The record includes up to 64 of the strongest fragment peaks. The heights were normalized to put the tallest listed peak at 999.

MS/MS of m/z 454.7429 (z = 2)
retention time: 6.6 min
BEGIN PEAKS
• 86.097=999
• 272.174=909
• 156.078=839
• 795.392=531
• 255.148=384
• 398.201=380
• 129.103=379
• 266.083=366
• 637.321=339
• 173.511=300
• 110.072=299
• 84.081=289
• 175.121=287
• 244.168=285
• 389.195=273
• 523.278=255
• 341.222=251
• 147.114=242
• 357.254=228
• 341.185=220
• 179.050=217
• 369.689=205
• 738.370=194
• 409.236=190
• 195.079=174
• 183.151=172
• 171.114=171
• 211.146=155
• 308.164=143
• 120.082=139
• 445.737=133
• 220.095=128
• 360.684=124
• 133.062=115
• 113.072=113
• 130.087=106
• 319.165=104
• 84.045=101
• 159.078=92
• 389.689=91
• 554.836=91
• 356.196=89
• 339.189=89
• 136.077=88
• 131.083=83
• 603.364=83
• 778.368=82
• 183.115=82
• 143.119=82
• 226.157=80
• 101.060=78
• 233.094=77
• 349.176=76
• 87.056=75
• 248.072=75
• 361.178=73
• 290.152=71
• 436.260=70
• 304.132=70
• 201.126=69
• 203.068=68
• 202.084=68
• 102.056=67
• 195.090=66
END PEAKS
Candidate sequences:
1. LGTNNHPR | 99%
Modifications: none | Error: +9.7 ppm | Backbone bonds with an ion: 7 of 7 | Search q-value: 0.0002 | Measured neutral mass: 907.471 Da | Residues the ladder does not order: none
Fragment matches: 86.10 is L/I immonium; 272.17 is y2+; 795.39 is y7+; 255.15 is y2-NH3+; 398.20 is y7++; 637.32 is y5+; 110.07 is H immonium; 175.12 is y1+; 244.17 is a3+; 389.20 is y7-H2O++; 523.28 is y4+; 369.69 is y6++; 738.37 is y6+; 409.24 is y3+; 171.11 is b2+; 445.74 is precursor-H2O++; 360.68 is y6-H2O++; 319.17 is y5++; 159.08 is internal GT; 389.69 is y7-NH3++; 131.08 is internal GT-CO; 778.37 is y7-NH3+; 143.12 is a2+; 87.06 is N immonium; 361.18 is y6-NH3++

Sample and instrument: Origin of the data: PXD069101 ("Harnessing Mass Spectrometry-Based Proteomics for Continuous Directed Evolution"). The specimen is from Saccharomyces cerevisiae. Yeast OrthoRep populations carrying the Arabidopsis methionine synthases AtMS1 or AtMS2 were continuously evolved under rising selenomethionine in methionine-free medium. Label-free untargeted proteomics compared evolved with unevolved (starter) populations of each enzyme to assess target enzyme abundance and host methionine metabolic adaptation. Sample details: method: nano C18 LC, Orbitrap Fusion DDA, label-free. The peptides come from proteins digested with trypsin. Precursors were fragmented using HCD.